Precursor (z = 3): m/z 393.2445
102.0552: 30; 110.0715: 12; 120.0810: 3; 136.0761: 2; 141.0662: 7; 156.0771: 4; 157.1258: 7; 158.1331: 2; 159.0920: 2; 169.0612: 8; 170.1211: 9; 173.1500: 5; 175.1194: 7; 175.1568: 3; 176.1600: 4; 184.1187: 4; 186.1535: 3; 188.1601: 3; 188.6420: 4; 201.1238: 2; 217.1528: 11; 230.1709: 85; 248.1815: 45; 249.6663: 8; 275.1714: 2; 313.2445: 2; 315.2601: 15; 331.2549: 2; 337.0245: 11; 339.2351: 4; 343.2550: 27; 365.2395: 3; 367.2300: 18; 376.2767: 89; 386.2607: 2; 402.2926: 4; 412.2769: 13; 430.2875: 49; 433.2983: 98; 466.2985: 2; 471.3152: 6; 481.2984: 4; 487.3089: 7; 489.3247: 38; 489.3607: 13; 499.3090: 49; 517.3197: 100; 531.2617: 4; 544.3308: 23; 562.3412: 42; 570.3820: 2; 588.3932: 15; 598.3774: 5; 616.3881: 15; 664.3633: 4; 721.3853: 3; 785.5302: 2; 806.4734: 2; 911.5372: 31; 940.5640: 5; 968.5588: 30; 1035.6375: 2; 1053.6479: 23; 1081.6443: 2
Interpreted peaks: [(376.2767, "y1 +K[+229.1629]"), (188.6420, "y1^2"), (433.2983, "y2 +G"), (217.1528, "y2^2"), (562.3412, "y3 +E"), (343.2550, "b1 +[+229.1629]-I"), (430.2875, "b2 +S"), (517.3197, "b3 +S"), (616.3881, "b4 +V"), (544.3308, "y3-H2O"), (412.2769, "b2-H2O"), (499.3090, "b3-H2O"), (598.3774, "b4-H2O"), (315.2601, "a1"), (402.2926, "a2"), (489.3247, "a3"), (588.3932, "a4"), (102.0552, "immonium E"), (230.1709, "tag ion")]
Leading candidate: [+229.1629]-ISSVEGK[+229.1629], probability 0.95
PTMs: a TMT 6/10/11-plex tag on the N-terminus and a TMT 6/10/11-plex tag on K7
Precursor mass error: -0.3 ppm
Bonds covered: 6 of 6
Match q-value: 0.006
Source protein: Protein O-mannosyl-transferase TMTC3 (TMTC3, Q6ZXV5)
Protein positions: 834-840
Protein's organism: Homo sapiens
Neutral mass: 1176.712 Da

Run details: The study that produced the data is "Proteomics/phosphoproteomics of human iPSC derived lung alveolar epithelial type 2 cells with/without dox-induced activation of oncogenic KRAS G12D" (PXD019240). Sample origin: Homo sapiens. Human iPSC-derived alveolar epithelial type 2 cells (iAEC2s) engineered with a doxycycline-inducible oncogenic KRAS G12D cassette were used to model the earliest events of lung adenocarcinoma initiation. Dox-exposed and vehicle-exposed cells were compared by TMT-labelled deep proteomics and phosphoproteomics; all eight samples were pooled in one TMT set, so every run holds both conditions. Conditions of this sample: strain: iPSC line with NKX2-1 GFP and SFTPC tdTomato reporters; material: iPSC-derived alveolar epithelial type 2 cells; genotype: doxycycline-inducible KRAS G12D in AAVS1; extract: whole proteome; tmt mix: doxycycline vs vehicle. Protease used: trypsin. Measurements were performed with Q Exactive HF-X as the instrument. The software merged each recognised isotope cluster into one peak at charge 1.